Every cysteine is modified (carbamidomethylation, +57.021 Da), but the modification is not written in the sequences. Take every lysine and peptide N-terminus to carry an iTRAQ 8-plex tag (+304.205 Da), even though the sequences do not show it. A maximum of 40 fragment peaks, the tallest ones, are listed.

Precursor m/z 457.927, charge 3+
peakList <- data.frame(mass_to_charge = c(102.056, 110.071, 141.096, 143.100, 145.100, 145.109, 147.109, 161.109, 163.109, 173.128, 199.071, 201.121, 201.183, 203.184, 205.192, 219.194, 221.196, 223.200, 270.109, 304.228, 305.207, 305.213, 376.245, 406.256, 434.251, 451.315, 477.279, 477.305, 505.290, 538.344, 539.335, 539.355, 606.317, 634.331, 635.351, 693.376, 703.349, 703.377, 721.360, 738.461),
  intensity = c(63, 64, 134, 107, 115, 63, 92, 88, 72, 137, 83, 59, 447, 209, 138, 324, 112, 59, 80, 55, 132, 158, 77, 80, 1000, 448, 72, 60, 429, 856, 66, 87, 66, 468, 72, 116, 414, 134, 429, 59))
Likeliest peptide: EAESISK
Confidence in the match: 99%
Explained intensity: 59% | Bond coverage: 6 of 6 | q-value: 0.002 | Observed mass: 1370.759 Da | Residues whose order the peaks leave open: none
Assignments:
y1 +K	451.32
y2 +S	538.34
y4 +SI	738.46
b1 +E	434.25
b2 +A	505.29
b3 +E	634.33
b4 +S	721.36
b4-H2O	703.35
a1	406.26
internal-SI-CO	173.13
internal-SI	201.12
whole tag	305.21

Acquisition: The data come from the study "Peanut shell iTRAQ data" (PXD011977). Organism(s): Arachis hypogaea. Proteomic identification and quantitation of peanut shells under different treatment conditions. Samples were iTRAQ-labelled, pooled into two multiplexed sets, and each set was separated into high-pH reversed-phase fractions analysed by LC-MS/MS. Protease used: trypsin. Analysis was carried out on TripleTOF 5600.